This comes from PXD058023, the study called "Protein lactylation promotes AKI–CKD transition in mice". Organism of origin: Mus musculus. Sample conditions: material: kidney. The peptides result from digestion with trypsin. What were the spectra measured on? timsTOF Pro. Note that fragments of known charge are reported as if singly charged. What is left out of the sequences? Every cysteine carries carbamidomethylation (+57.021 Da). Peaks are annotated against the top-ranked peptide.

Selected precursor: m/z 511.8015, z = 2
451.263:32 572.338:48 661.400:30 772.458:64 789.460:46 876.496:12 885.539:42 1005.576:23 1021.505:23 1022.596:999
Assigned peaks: 572.338 is y(5) | 772.458 is y(6) | 885.539 is y(7) | 451.263 is b(3) | 661.400 is b(5) | 789.460 is b(6) | 876.496 is b(7) | 1022.596 is prec
Possible sequences:
- HLK[+72.0211]PLQSK, probable
Elemental formula: C46H79N13O13; Monoisotopic mass: 1021.5920 Da; Error: -3.5 ppm; Matched intensity: 96%